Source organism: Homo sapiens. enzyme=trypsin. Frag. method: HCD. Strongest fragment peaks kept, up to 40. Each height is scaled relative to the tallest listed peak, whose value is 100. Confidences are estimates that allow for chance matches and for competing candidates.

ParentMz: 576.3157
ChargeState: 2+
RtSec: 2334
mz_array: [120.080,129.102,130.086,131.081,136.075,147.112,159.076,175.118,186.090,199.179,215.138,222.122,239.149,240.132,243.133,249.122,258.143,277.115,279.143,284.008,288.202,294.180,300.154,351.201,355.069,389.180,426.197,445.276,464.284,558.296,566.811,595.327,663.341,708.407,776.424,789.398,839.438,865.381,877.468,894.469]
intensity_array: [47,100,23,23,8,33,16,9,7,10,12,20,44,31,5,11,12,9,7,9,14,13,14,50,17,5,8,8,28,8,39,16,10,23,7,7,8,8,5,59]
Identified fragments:
147.112	y1
294.180	y2
351.201	y3
464.284	y4
595.327	y5
708.407	y6
894.469	y8
129.102	y1-H2O
130.086	y1-NH3
239.149	b2-H2O
240.132	b2-NH3
426.197	b4-NH3
839.438	b8-H2O
566.811	precursor-H2O++
215.138	int. EL-CO
243.133	int. EL
300.154	int. GEL
120.080	immonium F
Interpretation: QKGELMIGFK picked at isotope +1
Assignment confidence: strong
Modifications: none
Chemical formula: C52H87N13O14S
Calculated monoisotopic mass: 1149.6216 Da
Cleavages seen: 7 of 9
Protein match: Testis-expressed protein 9 (TEX9, Q8N6V9)
Location: 344-353
Species: Homo sapiens
Measured neutral mass: 1150.617 Da (M+1 peak)